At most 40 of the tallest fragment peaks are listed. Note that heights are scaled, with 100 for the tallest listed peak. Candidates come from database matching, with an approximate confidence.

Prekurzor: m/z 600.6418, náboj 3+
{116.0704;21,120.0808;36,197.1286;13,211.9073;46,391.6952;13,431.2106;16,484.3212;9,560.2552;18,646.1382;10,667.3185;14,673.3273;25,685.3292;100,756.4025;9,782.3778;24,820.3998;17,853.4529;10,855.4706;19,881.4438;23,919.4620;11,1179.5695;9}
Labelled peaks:
ion	m/z
y3+	431.21
y4+	560.26
y5+	673.33
y6+	820.40
y7+	919.46
b6+	685.33
b7+	782.38
b7++	391.70
b8+	881.44
y6-CH4SO+	756.40
y7-CH4SO+	855.47
b6-H2O+	667.32
a8+	853.45
internal PV	197.13
imm. F	120.08
Match: AIRDNDPVVFLEHM(ox)K
Confidence: very likely, 90%
Other candidates: AIRDNDPVVFLEH(ox)MK, long shot, 10%
Mods: oxidation on M14
Matched intensity: 79%
Bond coverage: 7 of 14
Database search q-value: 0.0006
Protein's organism: Bacillus subtilis
Precursor neutral mass: 1798.904 Da
Order not shown by the fragments: A1-D6, H13-K15

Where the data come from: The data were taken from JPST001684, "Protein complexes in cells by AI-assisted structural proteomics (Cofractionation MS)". This one is from Bacillus subtilis subsp. subtilis str. 168. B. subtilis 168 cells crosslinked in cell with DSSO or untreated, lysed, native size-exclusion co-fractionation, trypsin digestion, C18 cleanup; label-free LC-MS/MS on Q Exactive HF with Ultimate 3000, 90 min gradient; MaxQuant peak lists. Recorded for this sample: strain: 168. Proteolysis was carried out with trypsin.